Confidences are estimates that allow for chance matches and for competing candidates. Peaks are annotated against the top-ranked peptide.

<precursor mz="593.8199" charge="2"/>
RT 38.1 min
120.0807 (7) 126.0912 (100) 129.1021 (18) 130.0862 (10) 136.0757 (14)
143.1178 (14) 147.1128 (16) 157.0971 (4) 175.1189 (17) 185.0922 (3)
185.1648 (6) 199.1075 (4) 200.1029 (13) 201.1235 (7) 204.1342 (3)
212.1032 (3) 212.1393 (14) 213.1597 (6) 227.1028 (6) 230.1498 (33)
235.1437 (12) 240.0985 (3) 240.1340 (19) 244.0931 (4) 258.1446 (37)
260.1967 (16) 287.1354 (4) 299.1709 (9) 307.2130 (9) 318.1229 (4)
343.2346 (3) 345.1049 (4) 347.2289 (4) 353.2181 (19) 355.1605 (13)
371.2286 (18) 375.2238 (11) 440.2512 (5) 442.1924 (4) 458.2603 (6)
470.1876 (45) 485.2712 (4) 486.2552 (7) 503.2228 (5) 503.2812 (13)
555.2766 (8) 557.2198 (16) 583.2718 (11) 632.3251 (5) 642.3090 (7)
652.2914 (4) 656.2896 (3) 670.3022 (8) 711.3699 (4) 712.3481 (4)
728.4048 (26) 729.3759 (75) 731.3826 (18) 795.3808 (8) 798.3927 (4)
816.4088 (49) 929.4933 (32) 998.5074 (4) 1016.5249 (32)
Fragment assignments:
147.11  y1
260.20  y2
375.22  y3
503.28  y4
632.33  y5
729.38  y6
816.41  y7
929.49  y8
1016.52  y9
258.14  b2
371.23  b3
458.26  b4
129.10  y1-H2O
130.09  y1-NH3
485.27  y4-H2O
486.26  y4-NH3
711.37  y6-H2O
712.35  y6-NH3
798.39  y7-H2O
998.51  y9-H2O
240.13  b2-H2O
353.22  b3-H2O
440.25  b4-H2O
795.38  b7-NH3
143.12  a1
230.15  a2
343.23  a3
157.10  int. SP-CO
185.09  int. SP
199.11  int. PE-CO
201.12  int. SL
227.10  int. PE
244.09  int. QD
355.16  int. PEQ
442.19  int. SPEQ
470.19  int. PEQD
583.27  int. PEQDI
Match: [+42.0106]-KSLSPEQDIK
How sure: 75%
Competing matches: K[+42.0106]SLSPEQDIK, 25%
Too few site-determining ions to place the modification firmly.
Measured neutral mass: 1185.625 Da

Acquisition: The sample is from Homo sapiens. Sample conditions: clinical group: histologically normal; time: adult; material: retina; extract: basic reversed-phase peptide fractionation; method: basic reversed-phase fractionation, LTQ Orbitrap Elite; fraction: 18. Protease: trypsin. Peptides were fragmented with HCD.